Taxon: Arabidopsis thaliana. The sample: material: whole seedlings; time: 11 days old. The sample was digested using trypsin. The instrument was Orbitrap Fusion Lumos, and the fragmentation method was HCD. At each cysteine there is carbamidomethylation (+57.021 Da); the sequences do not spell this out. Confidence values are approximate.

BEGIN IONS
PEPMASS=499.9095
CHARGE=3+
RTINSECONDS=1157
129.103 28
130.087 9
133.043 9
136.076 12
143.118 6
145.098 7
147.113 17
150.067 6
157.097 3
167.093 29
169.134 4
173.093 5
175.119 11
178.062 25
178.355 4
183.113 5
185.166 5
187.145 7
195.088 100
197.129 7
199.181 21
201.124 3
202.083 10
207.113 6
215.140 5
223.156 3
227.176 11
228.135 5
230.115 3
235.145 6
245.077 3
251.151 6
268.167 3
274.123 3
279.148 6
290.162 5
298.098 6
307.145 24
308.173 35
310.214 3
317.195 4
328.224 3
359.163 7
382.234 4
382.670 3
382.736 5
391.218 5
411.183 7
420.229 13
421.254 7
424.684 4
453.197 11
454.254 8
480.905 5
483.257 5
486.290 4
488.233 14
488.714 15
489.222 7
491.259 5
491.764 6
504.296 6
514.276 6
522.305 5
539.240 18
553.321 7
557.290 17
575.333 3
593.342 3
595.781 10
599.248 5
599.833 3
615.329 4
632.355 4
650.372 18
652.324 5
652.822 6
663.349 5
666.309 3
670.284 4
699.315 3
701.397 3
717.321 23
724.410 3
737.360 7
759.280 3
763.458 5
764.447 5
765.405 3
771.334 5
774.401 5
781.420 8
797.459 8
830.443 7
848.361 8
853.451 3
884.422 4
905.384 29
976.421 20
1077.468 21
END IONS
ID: GHLLTAGMCHLCK
Confidence: secure
Calculated mass: 1496.7050 Da
Bonds covered: 12 of 12
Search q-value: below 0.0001
Neutral mass: 1496.707 Da
Order taken from the database: none
Matched peaks: {"y1-H2O": 129.103, "y1-NH3": 130.087, "immonium C(cam)": 133.043, "int. TA-CO": 145.098, "y1": 147.113, "a2": 167.093, "int. TA": 173.093, "int. LT-CO": 187.145, "b2": 195.088, "int. LT-H2O": 197.129, "int. LL-CO": 199.181, "int. LT": 215.140, "int. HL-CO": 223.156, "int. LL": 227.176, "int. TAG": 230.115, "int. HL": 251.151, "int. LC": 274.123, "y4++": 279.148, "b3-H2O": 290.162, "int. CH": 298.098, "y2": 307.145, "b3": 308.173, "int. LLT-H2O": 310.214, "int. LLT": 328.224, "y5++": 359.163, "int. CHL": 411.183, "y3": 420.229, "b4": 421.254, "y6++": 424.684, "y7++": 453.197, "y12+++": 480.905, "y8++": 488.714, "b5-H2O": 504.296, "b5": 522.305, "y9++": 539.240, "y4": 557.290, "b6-H2O": 575.333, "b6": 593.342, "y10++": 595.781, "b7-H2O": 632.355, "y11++": 652.324, "y11++ iso1": 652.822, "y5": 717.321, "y6": 848.361, "y7": 905.384, "y8": 976.421, "y9": 1077.468}